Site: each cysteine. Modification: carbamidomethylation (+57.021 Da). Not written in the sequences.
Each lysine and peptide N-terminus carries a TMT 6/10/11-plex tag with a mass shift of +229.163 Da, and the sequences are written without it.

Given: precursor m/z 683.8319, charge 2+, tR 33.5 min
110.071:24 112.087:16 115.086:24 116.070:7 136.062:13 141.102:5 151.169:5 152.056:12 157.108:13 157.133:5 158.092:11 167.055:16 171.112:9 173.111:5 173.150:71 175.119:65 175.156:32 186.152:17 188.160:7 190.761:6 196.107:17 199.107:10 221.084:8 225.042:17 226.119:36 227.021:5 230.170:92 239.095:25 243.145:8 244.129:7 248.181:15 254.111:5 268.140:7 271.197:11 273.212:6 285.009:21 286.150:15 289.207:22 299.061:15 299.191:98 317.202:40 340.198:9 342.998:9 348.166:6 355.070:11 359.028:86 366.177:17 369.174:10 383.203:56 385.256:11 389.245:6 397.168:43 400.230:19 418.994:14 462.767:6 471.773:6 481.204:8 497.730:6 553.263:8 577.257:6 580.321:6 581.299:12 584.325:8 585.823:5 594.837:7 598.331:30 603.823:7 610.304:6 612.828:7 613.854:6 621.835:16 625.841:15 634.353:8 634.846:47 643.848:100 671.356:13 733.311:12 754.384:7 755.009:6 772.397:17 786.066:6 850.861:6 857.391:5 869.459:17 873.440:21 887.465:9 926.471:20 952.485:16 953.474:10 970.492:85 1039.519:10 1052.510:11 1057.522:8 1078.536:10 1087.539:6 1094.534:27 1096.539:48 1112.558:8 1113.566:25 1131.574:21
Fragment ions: 175.119 y1 +R | 400.230 y3 +PQ | 598.331 y5 +PT | 772.397 y7 +SS | 873.440 y8 +T | 970.492 y9 +P | 397.168 b1 +S(ph) | 157.108 y1-H2O | 158.092 y1-NH3 | 286.150 y2-NH3 | 383.203 y3-NH3 | 580.321 y5-H2O | 581.299 y5-NH3 | 754.384 y7-H2O | 952.485 y9-H2O | 953.474 y9-NH3 | 577.257 b3-H2O | 584.325 b4-H3PO4 | 671.356 b5-H3PO4 | 869.459 b7-H3PO4 | 369.174 a1 | 634.846 parent-H3PO4²⁺ | 112.087 immonium R-NH3 | 230.170 whole tag
First choice: S(ph)PTSSPTPQR (secure, 99%)
Error: -0.0 ppm
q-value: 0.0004
Source protein: Dynamin-1 (DNM1, Q05193)
Location: 774-783
Species: Homo sapiens
Precursor neutral mass: 1365.649 Da
Order taken from the database: P6-T7, P8-Q9

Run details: The sample originates from Homo sapiens. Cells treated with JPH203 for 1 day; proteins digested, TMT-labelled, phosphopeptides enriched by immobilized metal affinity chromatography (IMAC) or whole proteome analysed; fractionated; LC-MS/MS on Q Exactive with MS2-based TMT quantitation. Enzymatic digestion was performed using trypsin. The measurements were made on Q Exactive.